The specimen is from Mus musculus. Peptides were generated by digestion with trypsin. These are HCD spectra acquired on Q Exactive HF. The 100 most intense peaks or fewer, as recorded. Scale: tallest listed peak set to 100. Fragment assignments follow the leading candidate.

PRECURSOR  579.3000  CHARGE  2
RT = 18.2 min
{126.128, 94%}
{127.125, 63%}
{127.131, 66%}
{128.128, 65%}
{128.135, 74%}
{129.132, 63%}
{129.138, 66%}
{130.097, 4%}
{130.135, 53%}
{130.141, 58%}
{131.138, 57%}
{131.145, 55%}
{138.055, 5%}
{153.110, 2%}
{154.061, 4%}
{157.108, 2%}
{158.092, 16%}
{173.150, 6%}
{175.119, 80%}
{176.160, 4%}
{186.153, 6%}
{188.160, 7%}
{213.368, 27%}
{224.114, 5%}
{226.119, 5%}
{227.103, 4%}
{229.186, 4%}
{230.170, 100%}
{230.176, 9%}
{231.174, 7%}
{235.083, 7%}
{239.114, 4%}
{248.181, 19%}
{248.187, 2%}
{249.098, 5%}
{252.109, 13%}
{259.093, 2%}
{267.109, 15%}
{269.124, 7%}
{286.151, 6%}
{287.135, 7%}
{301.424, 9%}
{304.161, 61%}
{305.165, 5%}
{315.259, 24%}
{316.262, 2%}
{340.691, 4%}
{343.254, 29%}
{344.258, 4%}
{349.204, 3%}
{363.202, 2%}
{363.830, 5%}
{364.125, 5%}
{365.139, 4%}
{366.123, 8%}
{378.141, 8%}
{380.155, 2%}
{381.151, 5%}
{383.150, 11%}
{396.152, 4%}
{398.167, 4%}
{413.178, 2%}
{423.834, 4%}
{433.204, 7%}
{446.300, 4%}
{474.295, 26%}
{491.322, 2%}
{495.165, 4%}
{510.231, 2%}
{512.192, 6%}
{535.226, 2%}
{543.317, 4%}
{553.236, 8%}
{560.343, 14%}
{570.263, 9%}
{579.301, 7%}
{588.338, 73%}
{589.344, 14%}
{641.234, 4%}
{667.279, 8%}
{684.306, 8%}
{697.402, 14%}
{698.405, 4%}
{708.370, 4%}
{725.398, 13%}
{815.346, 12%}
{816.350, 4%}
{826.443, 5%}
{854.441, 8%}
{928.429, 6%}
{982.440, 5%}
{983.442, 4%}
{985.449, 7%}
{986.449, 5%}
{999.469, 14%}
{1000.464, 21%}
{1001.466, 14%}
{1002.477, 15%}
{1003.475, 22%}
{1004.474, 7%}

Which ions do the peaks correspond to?
mz,ion
175.119,y1 +R
304.161,y2 +E
433.204,y3 +E
570.263,y4 +H
684.306,y5 +N
815.346,y6 +M
343.254,b1 +(tmt)-I
474.295,b2 +M
588.338,b3 +N
725.398,b4 +H
363.202,b4++
854.441,b5 +E
157.108,y1-H2O
158.092,y1-NH3
286.151,y2-H2O
287.135,y2-NH3
553.236,y4-NH3
667.279,y5-NH3
708.370,b4-NH3
315.259,a1
446.300,a2
560.343,a3
697.402,a4
826.443,a5
579.301,precursor++
224.114,int NH-CO
239.114,int HE-CO
249.098,int HE-H2O
252.109,int NH
259.093,int EE
267.109,int HE
378.141,int HEE-H2O
381.151,int NHE
383.150,int MNH
396.152,int HEE
512.192,int MNHE
230.170,cleaved tag
126.128,tag reporter
127.125,tag reporter
127.131,tag reporter
128.128,tag reporter
128.135,tag reporter
129.132,tag reporter
129.138,tag reporter
130.135,tag reporter
130.141,tag reporter
131.138,tag reporter
131.145,tag reporter
231.174,cleaved tag isotope
305.165,y2 isotope
316.262,a1 isotope
344.258,b1 isotope
589.344,b3 isotope
698.405,a4 isotope
816.350,y6 isotope

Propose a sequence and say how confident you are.
#1 (tmt)-IMNHEER, almost certain

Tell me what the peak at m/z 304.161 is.
The peak at m/z 304.161 comes from y2, that is, the last 2 residues (ER), charge 1+.

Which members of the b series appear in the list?
b1, b2, b3, b4 and b5.